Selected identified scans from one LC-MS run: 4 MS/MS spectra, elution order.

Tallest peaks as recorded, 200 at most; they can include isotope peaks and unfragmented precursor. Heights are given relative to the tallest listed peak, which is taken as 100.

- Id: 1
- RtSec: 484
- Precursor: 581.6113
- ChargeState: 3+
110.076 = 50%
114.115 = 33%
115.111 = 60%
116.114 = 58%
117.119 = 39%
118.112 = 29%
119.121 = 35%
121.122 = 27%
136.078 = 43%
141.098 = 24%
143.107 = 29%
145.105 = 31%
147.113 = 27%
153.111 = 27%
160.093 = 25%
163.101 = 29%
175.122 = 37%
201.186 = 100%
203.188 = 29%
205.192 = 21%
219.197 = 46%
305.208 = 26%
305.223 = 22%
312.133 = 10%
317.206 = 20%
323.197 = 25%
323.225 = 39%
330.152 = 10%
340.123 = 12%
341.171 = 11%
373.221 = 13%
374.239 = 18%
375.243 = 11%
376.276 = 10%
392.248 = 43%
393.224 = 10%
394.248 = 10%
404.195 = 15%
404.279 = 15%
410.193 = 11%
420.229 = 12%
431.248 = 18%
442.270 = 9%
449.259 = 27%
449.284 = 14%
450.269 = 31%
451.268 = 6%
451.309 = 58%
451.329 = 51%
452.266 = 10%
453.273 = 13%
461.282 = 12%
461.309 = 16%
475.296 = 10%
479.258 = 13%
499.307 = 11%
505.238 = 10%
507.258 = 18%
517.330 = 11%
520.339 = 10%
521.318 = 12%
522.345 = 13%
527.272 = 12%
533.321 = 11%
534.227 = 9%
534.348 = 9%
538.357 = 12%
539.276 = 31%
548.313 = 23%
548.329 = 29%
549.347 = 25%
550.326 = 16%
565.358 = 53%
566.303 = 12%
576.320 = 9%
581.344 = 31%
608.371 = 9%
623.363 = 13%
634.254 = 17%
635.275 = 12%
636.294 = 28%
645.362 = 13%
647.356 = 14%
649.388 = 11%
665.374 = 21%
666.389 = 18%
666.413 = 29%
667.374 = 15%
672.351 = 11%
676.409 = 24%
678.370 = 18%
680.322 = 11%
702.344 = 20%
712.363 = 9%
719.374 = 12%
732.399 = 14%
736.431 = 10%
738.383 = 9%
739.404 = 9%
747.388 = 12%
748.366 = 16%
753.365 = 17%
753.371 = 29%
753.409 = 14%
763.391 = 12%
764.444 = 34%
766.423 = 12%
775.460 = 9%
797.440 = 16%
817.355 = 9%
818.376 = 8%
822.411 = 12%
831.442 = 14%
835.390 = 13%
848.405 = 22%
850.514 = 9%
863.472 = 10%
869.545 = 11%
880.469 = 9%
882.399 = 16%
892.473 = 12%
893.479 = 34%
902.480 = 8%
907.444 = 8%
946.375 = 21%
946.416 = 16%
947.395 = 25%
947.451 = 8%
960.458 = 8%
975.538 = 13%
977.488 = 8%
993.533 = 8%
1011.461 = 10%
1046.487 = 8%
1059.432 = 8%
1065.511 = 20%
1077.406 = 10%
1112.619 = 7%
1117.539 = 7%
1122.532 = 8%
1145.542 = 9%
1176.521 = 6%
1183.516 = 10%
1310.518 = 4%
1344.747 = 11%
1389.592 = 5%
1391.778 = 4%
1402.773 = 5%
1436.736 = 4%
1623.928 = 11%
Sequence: (itraq8)-SM(ox)YDEMTNK(itraq8) 90%
Matched intensity: 22% | Source protein: Adenosine kinase (Ahy_A02g005504, A0A445E7D6) | Precursor neutral mass: 1741.812 Da
Peak labels:
114.12 → reporter ion
115.11 → reporter ion
116.11 → reporter ion
117.12 → reporter ion
118.11 → reporter ion
119.12 → reporter ion
121.12 → reporter ion
136.08 → immonium Y
392.25 → b(1)
539.28 → b(2)
548.33 → y(2)-NH3
565.36 → y(2)
649.39 → y(3)-NH3
666.41 → y(3)
702.34 → b(3)
753.37 → b(4)-CH4SO
797.44 → y(4)
817.36 → b(4)
946.42 → b(5)
1059.43 → b(6)-H2O

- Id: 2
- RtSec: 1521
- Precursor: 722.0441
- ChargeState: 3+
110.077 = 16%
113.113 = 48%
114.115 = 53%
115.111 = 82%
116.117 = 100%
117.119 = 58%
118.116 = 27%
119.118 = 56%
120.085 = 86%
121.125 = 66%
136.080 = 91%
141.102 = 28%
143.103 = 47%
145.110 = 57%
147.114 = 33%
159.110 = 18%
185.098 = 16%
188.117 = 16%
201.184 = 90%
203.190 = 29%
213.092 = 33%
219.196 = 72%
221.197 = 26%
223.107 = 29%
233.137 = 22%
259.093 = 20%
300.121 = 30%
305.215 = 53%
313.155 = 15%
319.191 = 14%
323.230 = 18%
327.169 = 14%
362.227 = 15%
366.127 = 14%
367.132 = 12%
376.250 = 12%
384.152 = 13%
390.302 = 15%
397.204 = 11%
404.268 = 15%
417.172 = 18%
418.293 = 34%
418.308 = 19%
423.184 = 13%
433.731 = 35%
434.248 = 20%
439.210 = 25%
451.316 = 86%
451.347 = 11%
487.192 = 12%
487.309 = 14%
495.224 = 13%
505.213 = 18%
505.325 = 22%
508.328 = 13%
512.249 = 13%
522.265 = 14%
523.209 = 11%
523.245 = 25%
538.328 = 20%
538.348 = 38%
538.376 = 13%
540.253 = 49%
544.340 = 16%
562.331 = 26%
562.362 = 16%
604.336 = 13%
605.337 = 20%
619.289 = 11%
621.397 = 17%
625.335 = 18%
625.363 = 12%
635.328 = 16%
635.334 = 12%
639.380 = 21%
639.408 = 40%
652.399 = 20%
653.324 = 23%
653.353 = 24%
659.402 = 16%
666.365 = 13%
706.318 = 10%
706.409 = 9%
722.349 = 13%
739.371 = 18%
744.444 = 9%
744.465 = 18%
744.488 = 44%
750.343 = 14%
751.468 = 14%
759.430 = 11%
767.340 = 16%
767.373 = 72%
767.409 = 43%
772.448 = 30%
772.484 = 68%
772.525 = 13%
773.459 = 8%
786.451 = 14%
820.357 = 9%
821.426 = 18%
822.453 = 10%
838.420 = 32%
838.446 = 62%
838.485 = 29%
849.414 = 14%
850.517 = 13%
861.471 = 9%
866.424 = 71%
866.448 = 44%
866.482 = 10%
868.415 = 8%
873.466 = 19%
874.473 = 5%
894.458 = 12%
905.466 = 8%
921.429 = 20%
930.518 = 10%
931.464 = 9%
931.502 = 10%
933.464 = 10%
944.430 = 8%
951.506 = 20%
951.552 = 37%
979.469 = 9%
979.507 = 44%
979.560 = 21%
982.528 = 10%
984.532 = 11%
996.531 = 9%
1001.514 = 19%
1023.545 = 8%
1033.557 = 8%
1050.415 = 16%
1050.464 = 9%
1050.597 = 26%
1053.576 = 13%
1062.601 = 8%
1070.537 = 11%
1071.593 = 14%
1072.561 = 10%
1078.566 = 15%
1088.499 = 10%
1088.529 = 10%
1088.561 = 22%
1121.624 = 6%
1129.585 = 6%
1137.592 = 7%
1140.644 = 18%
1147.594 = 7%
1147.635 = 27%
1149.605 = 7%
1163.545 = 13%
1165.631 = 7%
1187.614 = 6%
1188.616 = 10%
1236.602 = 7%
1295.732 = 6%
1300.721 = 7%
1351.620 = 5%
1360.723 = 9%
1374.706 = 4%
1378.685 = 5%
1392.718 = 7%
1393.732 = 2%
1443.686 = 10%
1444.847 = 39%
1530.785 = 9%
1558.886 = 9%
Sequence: (itraq8)-ISGPIPDSYGSFTSK(itraq8) 99%
Matched intensity: 22% | Source protein: Leucine-rich repeat-containing N-terminal plant-type domain-containing protein (Ahy_A03g010485, A0A445DMD2) | Precursor neutral mass: 2163.110 Da
Peak labels:
113.11 → reporter ion
114.12 → reporter ion
115.11 → reporter ion
116.12 → reporter ion
117.12 → reporter ion
118.12 → reporter ion
119.12 → reporter ion
390.30 → a(1)
418.29 → b(1)
451.32 → y(1)
487.31 → b(2)-H2O
505.33 → b(2)
538.35 → y(2)
544.34 → b(3)-H2O
659.40 → b(4)
744.49 → a(5)
772.48 → b(5)
786.45 → y(4)
821.43 → y(13)-H2O^2
930.52 → y(6)
1053.58 → b(8)-H2O
1071.59 → b(8)

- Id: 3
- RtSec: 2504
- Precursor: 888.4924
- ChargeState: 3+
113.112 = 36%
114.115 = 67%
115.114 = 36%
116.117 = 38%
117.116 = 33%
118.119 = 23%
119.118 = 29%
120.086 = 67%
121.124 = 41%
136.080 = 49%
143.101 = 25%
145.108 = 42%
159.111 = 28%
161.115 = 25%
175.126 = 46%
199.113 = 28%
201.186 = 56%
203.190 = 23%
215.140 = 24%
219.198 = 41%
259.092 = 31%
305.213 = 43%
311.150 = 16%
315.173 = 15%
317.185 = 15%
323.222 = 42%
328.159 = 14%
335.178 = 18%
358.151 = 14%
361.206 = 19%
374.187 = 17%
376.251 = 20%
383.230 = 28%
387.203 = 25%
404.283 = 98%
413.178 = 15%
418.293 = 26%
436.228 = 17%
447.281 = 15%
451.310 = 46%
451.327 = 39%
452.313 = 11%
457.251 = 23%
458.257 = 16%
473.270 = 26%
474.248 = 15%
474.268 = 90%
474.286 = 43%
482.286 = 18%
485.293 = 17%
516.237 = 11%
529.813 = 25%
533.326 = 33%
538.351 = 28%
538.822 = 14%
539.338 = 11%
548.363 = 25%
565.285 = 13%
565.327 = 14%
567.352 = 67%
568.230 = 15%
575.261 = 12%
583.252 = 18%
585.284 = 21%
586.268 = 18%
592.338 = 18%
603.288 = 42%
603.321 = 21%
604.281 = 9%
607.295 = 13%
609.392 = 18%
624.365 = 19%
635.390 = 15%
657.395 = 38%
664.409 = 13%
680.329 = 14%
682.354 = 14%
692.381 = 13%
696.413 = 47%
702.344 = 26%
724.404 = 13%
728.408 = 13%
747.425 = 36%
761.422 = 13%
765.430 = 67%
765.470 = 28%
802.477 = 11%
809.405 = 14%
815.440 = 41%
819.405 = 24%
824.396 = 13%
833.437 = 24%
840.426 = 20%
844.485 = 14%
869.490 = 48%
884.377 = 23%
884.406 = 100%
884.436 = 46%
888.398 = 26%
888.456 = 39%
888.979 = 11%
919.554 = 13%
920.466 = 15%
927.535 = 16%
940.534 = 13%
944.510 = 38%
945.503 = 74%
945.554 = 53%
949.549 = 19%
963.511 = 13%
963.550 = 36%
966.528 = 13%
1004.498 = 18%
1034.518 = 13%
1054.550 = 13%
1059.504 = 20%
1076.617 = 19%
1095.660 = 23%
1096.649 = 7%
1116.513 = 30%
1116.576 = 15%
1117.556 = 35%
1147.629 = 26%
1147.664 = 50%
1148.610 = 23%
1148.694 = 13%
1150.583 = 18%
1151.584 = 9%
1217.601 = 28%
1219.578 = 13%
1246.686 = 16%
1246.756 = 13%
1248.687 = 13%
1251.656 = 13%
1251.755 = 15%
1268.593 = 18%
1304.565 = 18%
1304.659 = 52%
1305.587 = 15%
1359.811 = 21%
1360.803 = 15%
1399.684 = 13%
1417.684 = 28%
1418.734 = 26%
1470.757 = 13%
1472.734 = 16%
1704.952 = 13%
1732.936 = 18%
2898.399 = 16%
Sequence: (itraq8)-VYPTPTIAVLSTGDELVEPTTR 99%
Matched intensity: 28% | Precursor neutral mass: 2662.455 Da
Peak labels:
113.11 → reporter ion
114.12 → reporter ion
115.11 → reporter ion
116.12 → reporter ion
117.12 → reporter ion
118.12 → reporter ion
119.12 → reporter ion
305.21 → tag ion
404.28 → b(1)
457.25 → y(4)-NH3
474.27 → y(4)
567.35 → b(2)
603.32 → y(5)
664.41 → b(3)
747.43 → b(4)-H2O
765.43 → b(4)
844.49 → b(5)-H2O
944.51 → y(8)
945.55 → b(6)-H2O
963.55 → b(6)
1076.62 → b(7)
1116.58 → y(10)
1147.66 → b(8)
1217.60 → y(11)
1246.76 → b(9)
1304.66 → y(12)
1359.81 → b(10)
1360.80 → b(10) 13C
1399.68 → y(13)-H2O

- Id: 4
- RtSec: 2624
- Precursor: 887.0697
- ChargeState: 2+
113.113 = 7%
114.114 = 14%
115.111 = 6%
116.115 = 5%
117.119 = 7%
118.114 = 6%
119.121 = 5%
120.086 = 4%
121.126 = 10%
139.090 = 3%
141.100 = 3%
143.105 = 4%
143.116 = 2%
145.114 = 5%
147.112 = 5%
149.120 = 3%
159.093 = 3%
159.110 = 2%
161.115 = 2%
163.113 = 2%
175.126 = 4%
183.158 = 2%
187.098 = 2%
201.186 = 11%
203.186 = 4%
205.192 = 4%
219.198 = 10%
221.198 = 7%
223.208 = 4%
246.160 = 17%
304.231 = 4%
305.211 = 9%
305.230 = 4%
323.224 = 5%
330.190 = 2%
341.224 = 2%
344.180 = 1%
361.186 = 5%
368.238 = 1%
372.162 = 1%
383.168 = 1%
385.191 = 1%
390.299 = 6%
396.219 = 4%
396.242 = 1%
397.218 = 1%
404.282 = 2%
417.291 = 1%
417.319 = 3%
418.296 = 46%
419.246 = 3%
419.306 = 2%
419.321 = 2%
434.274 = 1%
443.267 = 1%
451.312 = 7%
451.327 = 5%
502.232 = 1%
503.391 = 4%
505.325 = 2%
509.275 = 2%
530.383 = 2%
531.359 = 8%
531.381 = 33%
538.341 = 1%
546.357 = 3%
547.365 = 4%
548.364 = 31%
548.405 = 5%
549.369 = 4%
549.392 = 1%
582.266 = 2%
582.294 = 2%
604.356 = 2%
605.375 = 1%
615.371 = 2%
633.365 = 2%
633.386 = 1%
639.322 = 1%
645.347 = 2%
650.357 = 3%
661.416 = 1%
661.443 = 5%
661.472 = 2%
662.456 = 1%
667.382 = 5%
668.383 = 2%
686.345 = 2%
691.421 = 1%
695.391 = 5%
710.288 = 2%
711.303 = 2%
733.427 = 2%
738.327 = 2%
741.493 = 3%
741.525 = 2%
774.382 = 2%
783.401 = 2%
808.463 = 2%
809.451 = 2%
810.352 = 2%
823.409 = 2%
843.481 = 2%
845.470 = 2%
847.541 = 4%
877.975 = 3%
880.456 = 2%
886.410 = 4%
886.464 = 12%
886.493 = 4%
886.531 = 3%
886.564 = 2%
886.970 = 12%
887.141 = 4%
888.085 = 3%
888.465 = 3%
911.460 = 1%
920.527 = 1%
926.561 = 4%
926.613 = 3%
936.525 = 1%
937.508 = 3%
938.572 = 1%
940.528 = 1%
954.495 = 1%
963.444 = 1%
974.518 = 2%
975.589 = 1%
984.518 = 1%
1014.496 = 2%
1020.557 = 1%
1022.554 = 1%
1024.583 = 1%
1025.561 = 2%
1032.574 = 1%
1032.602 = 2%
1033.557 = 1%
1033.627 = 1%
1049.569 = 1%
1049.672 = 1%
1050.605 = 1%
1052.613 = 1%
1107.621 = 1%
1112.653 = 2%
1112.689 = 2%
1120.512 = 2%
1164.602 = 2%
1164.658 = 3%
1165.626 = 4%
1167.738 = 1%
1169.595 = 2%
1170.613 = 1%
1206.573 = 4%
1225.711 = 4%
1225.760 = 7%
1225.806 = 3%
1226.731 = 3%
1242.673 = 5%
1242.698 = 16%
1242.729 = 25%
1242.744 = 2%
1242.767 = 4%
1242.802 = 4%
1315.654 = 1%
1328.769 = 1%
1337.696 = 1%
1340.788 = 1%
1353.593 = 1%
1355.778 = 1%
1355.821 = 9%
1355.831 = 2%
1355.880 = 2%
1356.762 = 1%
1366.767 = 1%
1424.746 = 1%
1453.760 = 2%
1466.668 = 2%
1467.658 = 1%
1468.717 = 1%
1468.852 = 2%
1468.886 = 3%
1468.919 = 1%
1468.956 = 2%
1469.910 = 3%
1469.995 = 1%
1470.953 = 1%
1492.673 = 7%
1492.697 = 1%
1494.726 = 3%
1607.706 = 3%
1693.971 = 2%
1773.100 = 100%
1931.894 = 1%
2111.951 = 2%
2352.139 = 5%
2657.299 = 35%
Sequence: (itraq8)-IIPLGQWLPK(itraq8) 99%
Matched intensity: 27% | Source protein: Uncharacterized protein (Ahy_B03g064011, A0A444ZYG1) | Precursor neutral mass: 1772.125 Da
Peak labels:
113.11 → reporter ion
114.11 → reporter ion
115.11 → reporter ion
116.12 → reporter ion
117.12 → reporter ion
118.11 → reporter ion
119.12 → reporter ion
159.09 → immonium W
305.21 → tag ion
390.30 → a(1)
418.30 → b(1)
451.31 → y(1)
503.39 → a(2)
531.38 → b(2)
548.36 → y(2)
549.37 → y(2) 13C
661.44 → y(3)
695.39 → internal-PLGQWL
741.53 → b(4)
847.54 → y(4)
926.61 → b(6)
975.59 → y(5)
1032.60 → y(6)
1112.69 → b(7)
1225.71 → y(8)-NH3
1225.76 → b(8)
1242.74 → y(8)
1355.83 → y(9)

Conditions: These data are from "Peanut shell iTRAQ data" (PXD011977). The sample under study is from Arachis hypogaea. Recorded for this sample: run type: fraction series; material: shell; extract: high-pH reversed-phase peptide fraction; itraq channels: mixed treatment conditions. Digest: trypsin. MS used: TripleTOF 5600.